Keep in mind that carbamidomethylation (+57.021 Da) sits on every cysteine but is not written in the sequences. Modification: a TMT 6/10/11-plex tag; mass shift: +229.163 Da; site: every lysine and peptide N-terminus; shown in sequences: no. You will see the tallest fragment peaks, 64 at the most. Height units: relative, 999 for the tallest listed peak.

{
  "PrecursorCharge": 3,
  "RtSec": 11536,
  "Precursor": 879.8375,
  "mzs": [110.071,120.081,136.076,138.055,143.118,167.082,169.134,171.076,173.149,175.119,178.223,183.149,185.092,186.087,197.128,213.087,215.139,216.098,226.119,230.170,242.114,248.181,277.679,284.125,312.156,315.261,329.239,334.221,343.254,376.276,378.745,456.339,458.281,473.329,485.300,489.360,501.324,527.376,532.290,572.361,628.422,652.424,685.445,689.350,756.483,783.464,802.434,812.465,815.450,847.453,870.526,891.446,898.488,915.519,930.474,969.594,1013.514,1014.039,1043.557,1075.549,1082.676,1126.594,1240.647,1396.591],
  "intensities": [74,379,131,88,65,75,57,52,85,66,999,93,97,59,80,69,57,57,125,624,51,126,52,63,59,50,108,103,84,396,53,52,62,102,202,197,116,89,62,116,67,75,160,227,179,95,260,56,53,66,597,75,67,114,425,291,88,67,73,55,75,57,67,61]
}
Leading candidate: ILATGANVILTTGGIDDMYLK, probability 99%
Elemental formula: C113[13C]8H203N25[15N]2O35S
Calculated mass: 2636.4865 Da
Precursor error: +1.6 ppm
Share of listed intensity explained: 40%
Cleavages seen: 17 of 20
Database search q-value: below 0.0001
Observed mass: 2636.491 Da
Residues the ladder does not order: L10-T12
Peak assignments:
* 376.276 = y1
* 489.360 = y2
* 652.424 = y3
* 783.464 = y4
* 898.488 = y5
* 1013.514 = y6
* 1126.594 = y7
* 1240.647 = y9
* 343.254 = b1
* 456.339 = b2
* 527.376 = b3
* 628.422 = b4
* 685.445 = b5
* 756.483 = b6
* 870.526 = b7
* 969.594 = b8
* 1082.676 = b9
* 315.261 = a1
* 216.098 = TGG internal
* 136.076 = immonium Y
* 230.170 = intact tag

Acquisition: Sample: Mus musculus. Sample conditions: strain: mouse embryonic fibroblasts; material: cells; medium: 25 mM glucose medium; extract: Fe-NTA phosphopeptide enrichment; mixed genotypes: IRE1 knockout and IRE1 knockout with IRE1-HA re-expression. Proteins were digested with trypsin. Spectra from Orbitrap Fusion Lumos, fragmentation method HCD.